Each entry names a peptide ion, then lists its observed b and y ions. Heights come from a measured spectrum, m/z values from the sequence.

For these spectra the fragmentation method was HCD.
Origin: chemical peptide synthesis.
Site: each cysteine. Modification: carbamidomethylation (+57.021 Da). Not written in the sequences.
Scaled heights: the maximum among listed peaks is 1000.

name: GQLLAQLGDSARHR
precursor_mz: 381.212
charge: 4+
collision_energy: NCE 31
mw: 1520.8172
ms2:
  - mz: 175.1190
    intensity: 410
    ann: "y1"
  - mz: 186.0873
    intensity: 450
    ann: "b2"
  - mz: 270.1617
    intensity: 10
    ann: "y4++"
  - mz: 299.1714
    intensity: 370
    ann: "b3"
  - mz: 312.1779
    intensity: 100
    ann: "y2"
  - mz: 313.6777
    intensity: 660
    ann: "y5++"
  - mz: 371.1912
    intensity: 100
    ann: "y6++"
  - mz: 399.7019
    intensity: 1000
    ann: "y7++"
  - mz: 412.2554
    intensity: 100
    ann: "b4"
  - mz: 456.2439
    intensity: 740
    ann: "y8++"
  - mz: 483.2926
    intensity: 90
    ann: "b5"
  - mz: 520.2732
    intensity: 120
    ann: "y9++"
  - mz: 555.7917
    intensity: 240
    ann: "y10++"
  - mz: 611.3511
    intensity: 20
    ann: "b6"
  - mz: 612.3338
    intensity: 70
    ann: "y11++"
  - mz: 626.3481
    intensity: 20
    ann: "y5"
  - mz: 798.3965
    intensity: 10
    ann: "y7"

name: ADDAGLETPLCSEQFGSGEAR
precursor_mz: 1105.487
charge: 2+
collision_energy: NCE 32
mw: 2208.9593
ms2:
  - mz: 175.1190
    intensity: 80
    ann: "y1"
  - mz: 187.0713
    intensity: 60
    ann: "b2"
  - mz: 246.1561
    intensity: 140
    ann: "y2"
  - mz: 302.0983
    intensity: 140
    ann: "b3"
  - mz: 373.1354
    intensity: 50
    ann: "b4"
  - mz: 375.1987
    intensity: 30
    ann: "y3"
  - mz: 430.1569
    intensity: 140
    ann: "b5"
  - mz: 432.2201
    intensity: 80
    ann: "y4"
  - mz: 519.2521
    intensity: 50
    ann: "y5"
  - mz: 543.2409
    intensity: 100
    ann: "b6"
  - mz: 576.2736
    intensity: 230
    ann: "y6"
  - mz: 672.2835
    intensity: 90
    ann: "b7"
  - mz: 719.3250
    intensity: 90
    ann: "y13++"
  - mz: 723.3420
    intensity: 160
    ann: "y7"
  - mz: 769.8488
    intensity: 50
    ann: "y14++"
  - mz: 773.3312
    intensity: 80
    ann: "b8"
  - mz: 834.3701
    intensity: 30
    ann: "y15++"
  - mz: 851.4006
    intensity: 110
    ann: "y8"
  - mz: 980.4432
    intensity: 70
    ann: "y9"
  - mz: 983.4680
    intensity: 10
    ann: "b10"
  - mz: 1067.4752
    intensity: 190
    ann: "y10"
  - mz: 1227.5059
    intensity: 200
    ann: "y11"
  - mz: 1340.5900
    intensity: 60
    ann: "y12"
  - mz: 1437.6427
    intensity: 1000
    ann: "y13"
  - mz: 1538.6904
    intensity: 270
    ann: "y14"
  - mz: 1667.7330
    intensity: 160
    ann: "y15"
  - mz: 1780.8170
    intensity: 20
    ann: "y16"
  - mz: 1837.8385
    intensity: 20
    ann: "y17"

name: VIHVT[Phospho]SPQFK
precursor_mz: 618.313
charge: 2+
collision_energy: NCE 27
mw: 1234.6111
ms2:
  - mz: 147.1128
    intensity: 120
    ann: "y1"
  - mz: 213.1598
    intensity: 50
    ann: "b2"
  - mz: 294.1812
    intensity: 80
    ann: "y2"
  - mz: 350.2187
    intensity: 250
    ann: "b3"
  - mz: 449.2871
    intensity: 70
    ann: "b4"
  - mz: 512.2366
    intensity: 820
    ann: "y8++"
  - mz: 519.2925
    intensity: 90
    ann: "y4"
  - mz: 568.7786
    intensity: 1000
    ann: "y9++"
  - mz: 606.3246
    intensity: 120
    ann: "y5"
  - mz: 630.3011
    intensity: 30
    ann: "b5"
  - mz: 717.3331
    intensity: 30
    ann: "b6"
  - mz: 787.3386
    intensity: 70
    ann: "y6"
  - mz: 886.4070
    intensity: 50
    ann: "y7"
  - mz: 942.4445
    intensity: 50
    ann: "b8"
  - mz: 1023.4659
    intensity: 110
    ann: "y8"
  - mz: 1089.5128
    intensity: 30
    ann: "b9"

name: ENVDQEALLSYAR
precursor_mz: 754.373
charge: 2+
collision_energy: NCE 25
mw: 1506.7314
ms2:
  - mz: 175.1190
    intensity: 80
    ann: "y1"
  - mz: 244.0928
    intensity: 720
    ann: "b2"
  - mz: 246.1561
    intensity: 170
    ann: "y2"
  - mz: 343.1612
    intensity: 230
    ann: "b3"
  - mz: 409.2194
    intensity: 300
    ann: "y3"
  - mz: 458.1881
    intensity: 80
    ann: "b4"
  - mz: 496.2514
    intensity: 1000
    ann: "y4"
  - mz: 525.7825
    intensity: 30
    ann: "y9++"
  - mz: 583.2960
    intensity: 10
    ann: "y10++"
  - mz: 586.2467
    intensity: 90
    ann: "b5"
  - mz: 609.3355
    intensity: 760
    ann: "y5"
  - mz: 632.8303
    intensity: 30
    ann: "y11++"
  - mz: 715.2893
    intensity: 90
    ann: "b6"
  - mz: 722.4196
    intensity: 530
    ann: "y6"
  - mz: 786.3264
    intensity: 90
    ann: "b7"
  - mz: 793.4567
    intensity: 730
    ann: "y7"
  - mz: 899.4105
    intensity: 80
    ann: "b8"
  - mz: 922.4993
    intensity: 510
    ann: "y8"
  - mz: 1012.4946
    intensity: 50
    ann: "b9"
  - mz: 1050.5579
    intensity: 290
    ann: "y9"
  - mz: 1099.5266
    intensity: 20
    ann: "b10"
  - mz: 1165.5848
    intensity: 600
    ann: "y10"
  - mz: 1264.6532
    intensity: 170
    ann: "y11"

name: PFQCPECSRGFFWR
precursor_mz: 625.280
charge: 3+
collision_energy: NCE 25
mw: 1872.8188
ms2:
  - mz: 245.1284
    intensity: 333
    ann: "b2"
  - mz: 373.1870
    intensity: 222
    ann: "b3"
  - mz: 533.2177
    intensity: 74
    ann: "b4"
  - mz: 558.2638
    intensity: 74
    ann: "y8++"
  - mz: 671.3115
    intensity: 629
    ann: "y10++"
  - mz: 751.3268
    intensity: 667
    ann: "y11++"
  - mz: 815.3561
    intensity: 1000
    ann: "y12++"
  - mz: 888.8903
    intensity: 519
    ann: "y13++"

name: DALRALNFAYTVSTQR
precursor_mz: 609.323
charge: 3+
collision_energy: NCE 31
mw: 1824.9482
ms2:
  - mz: 175.1190
    intensity: 130
    ann: "y1"
  - mz: 187.0713
    intensity: 30
    ann: "b2"
  - mz: 300.1554
    intensity: 20
    ann: "b3"
  - mz: 303.1775
    intensity: 30
    ann: "y2"
  - mz: 377.7140
    intensity: 150
    ann: "b7++"
  - mz: 404.2252
    intensity: 190
    ann: "y3"
  - mz: 451.2481
    intensity: 270
    ann: "b8++"
  - mz: 456.2565
    intensity: 30
    ann: "b4"
  - mz: 486.7667
    intensity: 100
    ann: "b9++"
  - mz: 491.2572
    intensity: 1000
    ann: "y4"
  - mz: 590.3256
    intensity: 690
    ann: "y5"
  - mz: 618.8222
    intensity: 70
    ann: "b11++"
  - mz: 640.3777
    intensity: 130
    ann: "b6"
  - mz: 691.3734
    intensity: 820
    ann: "y6"
  - mz: 754.4206
    intensity: 680
    ann: "b7"
  - mz: 854.4366
    intensity: 800
    ann: "y7"
  - mz: 901.4890
    intensity: 470
    ann: "b8"
  - mz: 925.4738
    intensity: 110
    ann: "y8"
  - mz: 972.5261
    intensity: 720
    ann: "b9"
  - mz: 1135.5895
    intensity: 140
    ann: "b10"

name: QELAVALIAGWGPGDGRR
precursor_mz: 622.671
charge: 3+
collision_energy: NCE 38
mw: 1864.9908
ms2:
  - mz: 175.1190
    intensity: 510
    ann: "y1"
  - mz: 194.6244
    intensity: 230
    ann: "y3++"
  - mz: 258.1085
    intensity: 360
    ann: "b2"
  - mz: 329.1750
    intensity: 90
    ann: "y6++"
  - mz: 331.2201
    intensity: 10
    ann: "y2"
  - mz: 357.6857
    intensity: 160
    ann: "y7++"
  - mz: 388.2415
    intensity: 700
    ann: "y3"
  - mz: 442.2296
    intensity: 50
    ann: "b4"
  - mz: 450.7254
    intensity: 130
    ann: "y8++"
  - mz: 479.2361
    intensity: 220
    ann: "y9++"
  - mz: 514.7546
    intensity: 390
    ann: "y10++"
  - mz: 571.2967
    intensity: 340
    ann: "y11++"
  - mz: 612.3351
    intensity: 20
    ann: "b6"
  - mz: 627.8387
    intensity: 340
    ann: "y12++"
  - mz: 657.3427
    intensity: 20
    ann: "y6"
  - mz: 663.3573
    intensity: 1000
    ann: "y13++"
  - mz: 712.8915
    intensity: 640
    ann: "y14++"
  - mz: 714.3641
    intensity: 50
    ann: "y7"
  - mz: 748.4100
    intensity: 640
    ann: "y15++"
  - mz: 804.9521
    intensity: 540
    ann: "y16++"
  - mz: 869.4734
    intensity: 100
    ann: "y17++"
  - mz: 957.4650
    intensity: 30
    ann: "y9"

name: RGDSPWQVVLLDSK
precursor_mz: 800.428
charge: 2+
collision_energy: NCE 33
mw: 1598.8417
ms2:
  - mz: 147.1128
    intensity: 234
    ann: "y1"
  - mz: 234.1448
    intensity: 1000
    ann: "y2"
  - mz: 329.1568
    intensity: 319
    ann: "b3"
  - mz: 349.1718
    intensity: 404
    ann: "y3"
  - mz: 414.1934
    intensity: 340
    ann: "b7++"
  - mz: 416.1888
    intensity: 128
    ann: "b4"
  - mz: 462.2558
    intensity: 298
    ann: "y4"
  - mz: 463.7276
    intensity: 532
    ann: "b8++"
  - mz: 513.2618
    intensity: 255
    ann: "b9++"
  - mz: 569.8038
    intensity: 64
    ann: "b10++"
  - mz: 575.3399
    intensity: 319
    ann: "y5"
  - mz: 674.4083
    intensity: 149
    ann: "y6"
  - mz: 699.3209
    intensity: 128
    ann: "b6"
  - mz: 773.4767
    intensity: 64
    ann: "y7"
  - mz: 827.3795
    intensity: 404
    ann: "b7"
  - mz: 926.4479
    intensity: 468
    ann: "b8"
  - mz: 1025.5164
    intensity: 468
    ann: "b9"
  - mz: 1138.6003
    intensity: 340
    ann: "b10"
  - mz: 1184.6674
    intensity: 21
    ann: "y10"
  - mz: 1251.6844
    intensity: 192
    ann: "b11"
  - mz: 1271.6995
    intensity: 43
    ann: "y11"
  - mz: 1366.7114
    intensity: 532
    ann: "b12"
  - mz: 1453.7434
    intensity: 64
    ann: "b13"

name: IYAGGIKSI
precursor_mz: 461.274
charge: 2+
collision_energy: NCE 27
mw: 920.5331
ms2:
  - mz: 132.1019
    intensity: 30
    ann: "y1"
  - mz: 219.1339
    intensity: 40
    ann: "y2"
  - mz: 277.1547
    intensity: 400
    ann: "b2"
  - mz: 347.2289
    intensity: 190
    ann: "y3"
  - mz: 348.1918
    intensity: 50
    ann: "b3"
  - mz: 404.7318
    intensity: 30
    ann: "y8++"
  - mz: 460.3130
    intensity: 20
    ann: "y4"
  - mz: 462.2347
    intensity: 50
    ann: "b5"
  - mz: 517.3344
    intensity: 40
    ann: "y5"
  - mz: 574.3559
    intensity: 270
    ann: "y6"
  - mz: 645.3930
    intensity: 1000
    ann: "y7"
  - mz: 790.4457
    intensity: 30
    ann: "b8"
  - mz: 808.4564
    intensity: 330
    ann: "y8"